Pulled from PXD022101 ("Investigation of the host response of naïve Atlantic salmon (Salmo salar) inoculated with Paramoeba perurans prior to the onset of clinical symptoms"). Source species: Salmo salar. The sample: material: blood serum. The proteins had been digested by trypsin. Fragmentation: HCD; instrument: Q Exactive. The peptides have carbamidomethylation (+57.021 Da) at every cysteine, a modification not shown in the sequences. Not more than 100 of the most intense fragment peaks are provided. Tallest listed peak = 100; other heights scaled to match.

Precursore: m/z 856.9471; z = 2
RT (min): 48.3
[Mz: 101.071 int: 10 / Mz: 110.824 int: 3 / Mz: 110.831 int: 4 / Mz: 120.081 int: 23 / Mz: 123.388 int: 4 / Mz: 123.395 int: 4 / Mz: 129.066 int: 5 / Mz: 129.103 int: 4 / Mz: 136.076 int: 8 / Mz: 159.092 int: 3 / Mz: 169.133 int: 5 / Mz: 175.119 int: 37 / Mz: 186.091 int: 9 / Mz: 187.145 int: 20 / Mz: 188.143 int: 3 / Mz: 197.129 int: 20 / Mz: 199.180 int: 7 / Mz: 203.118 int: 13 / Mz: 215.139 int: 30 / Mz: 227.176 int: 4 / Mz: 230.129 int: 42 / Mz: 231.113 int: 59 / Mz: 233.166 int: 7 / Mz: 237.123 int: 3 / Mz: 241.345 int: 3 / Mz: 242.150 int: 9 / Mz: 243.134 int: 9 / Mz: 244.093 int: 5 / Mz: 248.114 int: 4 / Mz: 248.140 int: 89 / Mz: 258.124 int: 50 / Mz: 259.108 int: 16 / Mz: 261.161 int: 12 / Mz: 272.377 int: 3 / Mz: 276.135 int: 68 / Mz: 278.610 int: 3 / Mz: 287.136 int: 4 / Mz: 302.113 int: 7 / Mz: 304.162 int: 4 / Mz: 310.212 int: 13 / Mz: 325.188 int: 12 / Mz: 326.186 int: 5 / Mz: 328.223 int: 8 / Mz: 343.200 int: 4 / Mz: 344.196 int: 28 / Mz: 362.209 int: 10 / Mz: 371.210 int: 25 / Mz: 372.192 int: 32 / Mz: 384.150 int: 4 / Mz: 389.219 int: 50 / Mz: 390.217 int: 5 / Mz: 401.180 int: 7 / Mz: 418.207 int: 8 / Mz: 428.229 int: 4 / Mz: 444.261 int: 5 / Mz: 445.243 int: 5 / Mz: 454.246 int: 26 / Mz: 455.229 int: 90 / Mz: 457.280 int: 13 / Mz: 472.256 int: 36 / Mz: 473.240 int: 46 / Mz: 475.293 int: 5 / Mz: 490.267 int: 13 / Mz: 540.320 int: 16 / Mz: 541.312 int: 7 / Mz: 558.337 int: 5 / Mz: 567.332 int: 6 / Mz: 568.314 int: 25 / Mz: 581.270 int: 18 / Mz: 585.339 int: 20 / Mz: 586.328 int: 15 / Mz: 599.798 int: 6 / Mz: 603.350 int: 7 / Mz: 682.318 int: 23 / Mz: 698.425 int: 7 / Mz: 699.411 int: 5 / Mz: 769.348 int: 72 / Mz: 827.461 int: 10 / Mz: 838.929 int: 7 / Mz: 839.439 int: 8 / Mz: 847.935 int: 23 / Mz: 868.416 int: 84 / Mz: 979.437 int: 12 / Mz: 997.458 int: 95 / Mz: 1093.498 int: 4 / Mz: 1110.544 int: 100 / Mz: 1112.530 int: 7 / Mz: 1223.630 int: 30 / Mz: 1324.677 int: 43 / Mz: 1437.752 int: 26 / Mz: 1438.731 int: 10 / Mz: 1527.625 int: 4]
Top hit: QFLTLLEVSTYNER (very high, 99%)
Mass error: +0.9 ppm
Matched intensity: 73%
Bond coverage: 12 of 13
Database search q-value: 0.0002
Stretches of unproven order: Q1-F2
Peak annotations: 175.119 -> y1; 304.162 -> y2; 418.207 -> y3; 581.270 -> y4; 682.318 -> y5; 769.348 -> y6; 868.416 -> y7; 997.458 -> y8; 1110.544 -> y9; 1223.630 -> y10; 1324.677 -> y11; 1437.752 -> y12; 276.135 -> b2; 389.219 -> b3; 490.267 -> b4; 603.350 -> b5; 287.136 -> y2-NH3; 401.180 -> y3-NH3; 258.124 -> b2-H2O; 259.108 -> b2-NH3; 371.210 -> b3-H2O; 372.192 -> b3-NH3; 472.256 -> b4-H2O; 473.240 -> b4-NH3; 585.339 -> b5-H2O; 586.328 -> b5-NH3; 698.425 -> b6-H2O; 699.411 -> b6-NH3; 827.461 -> b7-H2O; 101.071 -> a1; 248.140 -> a2; 847.935 -> precursor-H2O^2; 187.145 -> internal LT-CO; 197.129 -> internal LT-H2O; 199.180 -> internal LL-CO; 215.139 -> internal LT; 227.176 -> internal LL; 233.166 -> internal FL-CO; 243.134 -> internal LE; 244.093 -> internal NE; 261.161 -> internal FL; 310.212 -> internal LTL-H2O; 328.223 -> internal LTL; 344.196 -> internal FLT-H2O; 362.209 -> internal FLT; 475.293 -> internal FLTL; 120.081 -> Imm-F; 136.076 -> Imm-Y